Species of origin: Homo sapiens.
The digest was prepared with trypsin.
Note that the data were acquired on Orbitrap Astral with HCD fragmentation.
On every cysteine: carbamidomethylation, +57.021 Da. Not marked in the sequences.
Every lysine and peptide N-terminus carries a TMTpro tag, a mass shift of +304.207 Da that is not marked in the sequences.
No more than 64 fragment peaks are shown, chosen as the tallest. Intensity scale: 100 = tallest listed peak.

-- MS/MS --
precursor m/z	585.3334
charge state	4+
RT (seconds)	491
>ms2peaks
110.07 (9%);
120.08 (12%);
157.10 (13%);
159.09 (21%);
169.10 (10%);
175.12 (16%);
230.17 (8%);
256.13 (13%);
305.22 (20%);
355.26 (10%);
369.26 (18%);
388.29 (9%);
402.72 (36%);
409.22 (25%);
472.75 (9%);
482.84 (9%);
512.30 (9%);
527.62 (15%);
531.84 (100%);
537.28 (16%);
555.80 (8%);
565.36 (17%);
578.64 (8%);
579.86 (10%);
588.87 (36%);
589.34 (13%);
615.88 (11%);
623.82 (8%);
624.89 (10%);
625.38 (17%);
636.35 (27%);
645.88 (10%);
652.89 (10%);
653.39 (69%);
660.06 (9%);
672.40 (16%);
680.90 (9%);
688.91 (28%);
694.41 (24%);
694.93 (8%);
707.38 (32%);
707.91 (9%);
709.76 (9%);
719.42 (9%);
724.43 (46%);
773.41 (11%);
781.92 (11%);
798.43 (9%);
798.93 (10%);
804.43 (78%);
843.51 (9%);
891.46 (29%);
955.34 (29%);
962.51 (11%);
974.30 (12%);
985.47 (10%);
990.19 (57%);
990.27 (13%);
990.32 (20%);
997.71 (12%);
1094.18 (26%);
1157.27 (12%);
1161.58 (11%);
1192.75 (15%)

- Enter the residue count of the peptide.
  The peptide has 16 residues.

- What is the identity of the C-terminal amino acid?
  Arginine [R].

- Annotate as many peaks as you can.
  y_1 175.12
y_3 409.22
y_4 537.28
y_5 636.35
y_6 707.38
y_7 804.43
y_7 2+ 402.72
y_8 891.46
y_9 962.51
b_1 2+ 369.26
b_4 2+ 531.84
b_5 2+ 624.89
b_6 2+ 653.39
b_7 2+ 688.91
b_8 2+ 724.43
y_9-H2O 2+ 472.75
b_5-H2O 2+ 615.88
int. PA 169.10
int. ASP 256.13
immonium F 120.08
immonium W 159.09

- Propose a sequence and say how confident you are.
  KPIDWGAASPAVQSFR - firm

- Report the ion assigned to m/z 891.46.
  The annotation at m/z 891.46 is y_8, which stands for the last 8 residues (SPAVQSFR), charge 1+.

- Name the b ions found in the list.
  b1, b4, b5, b6, b7 and b8.